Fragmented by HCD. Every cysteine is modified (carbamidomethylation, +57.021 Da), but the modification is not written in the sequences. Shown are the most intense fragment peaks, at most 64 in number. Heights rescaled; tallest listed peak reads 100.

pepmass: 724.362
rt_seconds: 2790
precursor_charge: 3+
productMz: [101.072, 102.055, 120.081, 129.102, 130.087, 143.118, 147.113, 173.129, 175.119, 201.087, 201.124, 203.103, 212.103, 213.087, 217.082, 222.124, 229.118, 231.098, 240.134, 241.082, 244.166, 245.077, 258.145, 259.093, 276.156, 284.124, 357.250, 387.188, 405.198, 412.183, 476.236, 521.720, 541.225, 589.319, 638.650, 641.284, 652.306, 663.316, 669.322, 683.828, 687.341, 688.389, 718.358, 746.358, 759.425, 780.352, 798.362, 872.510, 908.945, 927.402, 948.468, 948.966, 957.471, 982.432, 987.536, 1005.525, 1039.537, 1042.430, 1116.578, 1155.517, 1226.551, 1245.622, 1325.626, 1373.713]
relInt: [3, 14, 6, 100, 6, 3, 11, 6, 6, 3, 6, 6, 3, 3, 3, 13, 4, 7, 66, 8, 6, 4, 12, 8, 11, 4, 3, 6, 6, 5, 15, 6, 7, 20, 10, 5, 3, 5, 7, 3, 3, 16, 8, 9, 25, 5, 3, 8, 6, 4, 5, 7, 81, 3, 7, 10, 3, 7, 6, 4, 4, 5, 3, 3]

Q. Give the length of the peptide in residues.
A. 19 residues.

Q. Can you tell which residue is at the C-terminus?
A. K = lysine.

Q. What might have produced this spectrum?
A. EKPGEQEKEEDIAVLAEEK
Reliability: very strong, 99%

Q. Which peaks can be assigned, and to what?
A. 129.102 is y1-H2O; 957.471 is y17++; 240.134 is b2-H2O; 759.425 is y7; 589.319 is y5; 688.389 is y6; 476.236 is y4; 102.055 is a1; 258.145 is b2; 276.156 is y2; 147.113 is y1; 638.650 is y17+++; 259.093 is int. EE; 718.358 is precursor-H2O+++; 241.082 is int. EE-H2O; 872.510 is y8; 987.536 is y9; 948.966 is y17-NH3++; 231.098 is int. EE-CO; 669.322 is b6; 541.225 is int. PGEQE; 387.188 is y3-H2O; 201.124 is int. DI-CO; 1116.578 is y10; 130.087 is y1-NH3; 405.198 is y3; 203.103 is y3++; 908.945 is y16++; 641.284 is b11-H2O++; 948.468 is b17++; 1245.622 is y11; 780.352 is b7-H2O; 412.183 is int. PGEQ; 284.124 is int. PGE; 229.118 is int. DI; 245.077 is int. ED; 798.362 is b7; 1373.713 is y12; 101.072 is immonium Q; 217.082 is int. ED-CO; 201.087 is int. AE